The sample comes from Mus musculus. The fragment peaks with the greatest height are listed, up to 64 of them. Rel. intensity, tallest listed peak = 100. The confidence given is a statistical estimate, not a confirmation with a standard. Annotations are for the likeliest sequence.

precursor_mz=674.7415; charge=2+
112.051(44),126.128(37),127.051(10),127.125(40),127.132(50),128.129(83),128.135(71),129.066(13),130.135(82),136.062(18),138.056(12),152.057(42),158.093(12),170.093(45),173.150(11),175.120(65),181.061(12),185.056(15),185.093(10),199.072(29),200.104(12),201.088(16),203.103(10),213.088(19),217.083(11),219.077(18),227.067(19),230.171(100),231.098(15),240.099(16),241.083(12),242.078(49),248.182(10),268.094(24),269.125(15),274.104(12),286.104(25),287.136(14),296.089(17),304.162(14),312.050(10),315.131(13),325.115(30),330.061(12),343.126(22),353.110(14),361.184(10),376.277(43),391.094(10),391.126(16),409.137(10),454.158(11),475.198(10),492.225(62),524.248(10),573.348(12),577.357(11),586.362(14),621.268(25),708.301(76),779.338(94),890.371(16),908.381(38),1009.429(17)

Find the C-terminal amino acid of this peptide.
Arginine, symbol R.

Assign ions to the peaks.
{"y_1": 175.12, "y_2": 304.16, "y_4": 492.23, "y_5": 621.27, "y_6": 708.30, "y_7": 779.34, "y_8": 908.38, "y_9": 1009.43, "y_1-NH3": 158.09, "y_2-NH3": 287.14, "y_4-NH3": 475.20, "y_8-H2O": 890.37, "b_2-H3PO4": 127.05, "b_3-H3PO4": 242.08, "b_4-H3PO4": 343.13, "int SEG": 274.10}

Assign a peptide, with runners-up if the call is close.
GS[+79.9663]DTEASEGMER
Probability correct: 0.98
Other candidates: none close